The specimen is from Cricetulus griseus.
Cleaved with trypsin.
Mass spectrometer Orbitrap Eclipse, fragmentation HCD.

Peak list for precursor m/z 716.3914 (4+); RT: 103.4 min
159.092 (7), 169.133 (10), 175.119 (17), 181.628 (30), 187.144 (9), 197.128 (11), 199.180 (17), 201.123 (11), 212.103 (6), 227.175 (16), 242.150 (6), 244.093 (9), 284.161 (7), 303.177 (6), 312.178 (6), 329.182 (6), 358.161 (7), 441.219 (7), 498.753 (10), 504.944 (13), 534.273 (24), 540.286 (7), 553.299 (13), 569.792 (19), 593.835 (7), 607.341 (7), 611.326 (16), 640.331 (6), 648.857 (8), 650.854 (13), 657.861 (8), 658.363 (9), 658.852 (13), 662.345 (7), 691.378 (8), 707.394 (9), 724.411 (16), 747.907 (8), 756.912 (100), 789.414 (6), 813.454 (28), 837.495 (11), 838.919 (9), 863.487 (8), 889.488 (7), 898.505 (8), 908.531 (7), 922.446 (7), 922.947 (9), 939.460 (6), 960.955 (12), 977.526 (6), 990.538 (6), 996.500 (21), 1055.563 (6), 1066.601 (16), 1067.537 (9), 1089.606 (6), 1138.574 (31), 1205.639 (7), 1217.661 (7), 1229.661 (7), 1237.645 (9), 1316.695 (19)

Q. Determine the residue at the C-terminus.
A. Arginine, written R.

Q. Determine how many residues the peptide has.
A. 27 residues long.

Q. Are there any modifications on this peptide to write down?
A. None.

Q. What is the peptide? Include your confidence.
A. IPENVSLQDAAVLPVSYGTAILAVEHR (prob. 0.98)

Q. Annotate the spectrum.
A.
169.133	int. PV-CO
175.119	y1
197.128	int. PV
199.180	int. IL-CO
201.123	int. SL
227.175	int. IL
242.150	int. LQ
244.093	int. EN
284.161	int. PVS
312.178	y2
329.182	int. SLQ
441.219	y3
504.944	y14³⁺
540.286	y4
553.299	b5
611.326	y5
640.331	b6
658.852	y12²⁺
724.411	y6
747.907	y14-H2O²⁺
756.912	y14²⁺
813.454	y15²⁺
837.495	y7
898.505	y17²⁺
908.531	y8
996.500	b9
1055.563	y20²⁺
1066.601	y10
1067.537	b10
1138.574	b11
1229.661	y11
1237.645	b12
1316.695	y12